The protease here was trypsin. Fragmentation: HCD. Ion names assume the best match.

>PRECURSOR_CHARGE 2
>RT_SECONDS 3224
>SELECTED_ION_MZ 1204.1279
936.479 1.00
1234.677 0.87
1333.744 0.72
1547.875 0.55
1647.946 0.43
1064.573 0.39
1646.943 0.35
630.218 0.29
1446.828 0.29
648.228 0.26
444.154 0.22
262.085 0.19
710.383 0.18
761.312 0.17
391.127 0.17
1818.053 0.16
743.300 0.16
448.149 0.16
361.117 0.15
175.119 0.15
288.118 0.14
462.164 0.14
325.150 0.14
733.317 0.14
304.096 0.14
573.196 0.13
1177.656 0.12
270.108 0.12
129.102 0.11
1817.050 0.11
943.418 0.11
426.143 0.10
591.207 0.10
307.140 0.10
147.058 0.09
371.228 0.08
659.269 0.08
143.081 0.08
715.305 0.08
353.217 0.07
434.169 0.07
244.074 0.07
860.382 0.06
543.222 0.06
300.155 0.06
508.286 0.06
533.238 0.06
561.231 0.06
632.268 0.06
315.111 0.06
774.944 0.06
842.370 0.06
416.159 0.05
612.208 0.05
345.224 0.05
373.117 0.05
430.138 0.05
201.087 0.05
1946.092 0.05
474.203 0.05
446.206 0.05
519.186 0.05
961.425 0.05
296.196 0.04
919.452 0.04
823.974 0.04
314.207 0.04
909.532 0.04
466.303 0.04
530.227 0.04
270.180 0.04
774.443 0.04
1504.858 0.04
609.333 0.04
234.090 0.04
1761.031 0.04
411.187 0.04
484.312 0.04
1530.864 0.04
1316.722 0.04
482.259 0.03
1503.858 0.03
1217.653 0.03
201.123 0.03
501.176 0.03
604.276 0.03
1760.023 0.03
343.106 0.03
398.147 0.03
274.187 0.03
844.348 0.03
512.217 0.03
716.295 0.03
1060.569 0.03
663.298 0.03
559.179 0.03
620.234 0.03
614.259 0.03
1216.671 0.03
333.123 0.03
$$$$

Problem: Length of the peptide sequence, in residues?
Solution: 22 amino acid residues.

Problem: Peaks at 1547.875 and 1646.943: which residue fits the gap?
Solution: The residue mass of valine (V) is 99.068, which matches the gap of 99.068.

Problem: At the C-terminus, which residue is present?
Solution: Arginine (R)

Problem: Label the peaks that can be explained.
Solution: 175.12 [y1 +R]; 274.19 [y2 +V]; 345.22 [y3 +A]; 508.29 [y4 +Y]; 609.33 [y5 +T]; 710.38 [y6 +T]; 936.48 [y8 +PE]; 1064.57 [y9 +K]; 1177.66 [y10 +L]; 1234.68 [y11 +G]; 1333.74 [y12 +V]; 1446.83 [y13 +I]; 1547.88 [y14 +T]; 774.44 [y14(2+)]; 1646.94 [y15 +V]; 823.97 [y15(2+)]; 1760.02 [y16 +I]; 1817.05 [y17 +G]; 1946.09 [y18 +E]; 462.16 [b4]; 591.21 [b5 +E]; 648.23 [b6 +G]; 761.31 [b7 +I]; 860.38 [b8 +V]; 961.43 [b9 +T]; 919.45 [y8-NH3]; 1216.67 [y11-H2O]; 1217.65 [y11-NH3]; 1316.72 [y12-NH3]; 444.15 [b4-H2O]; 573.20 [b5-H2O]; 630.22 [b6-H2O]; 743.30 [b7-H2O]; 842.37 [b8-H2O]; 943.42 [b9-H2O]; 434.17 [a4]; 620.23 [a6]; 733.32 [a7]; 201.12 [int(VT)]; 270.18 [int(GIV)]; 296.20 [int(IVT-H2O)]; 300.16 [int(EGI)]; 314.21 [int(IVT)]; 371.23 [int(GIVT)]; 663.30 [int(PETTYA)]; 774.94 [y14(2+) isotope]; 1647.95 [y15 isotope]; 1761.03 [y16 isotope]; 1818.05 [y17 isotope]

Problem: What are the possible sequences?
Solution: (carb)-EASMEGIVTIVGLKPETTYAVR
Confidence: 99%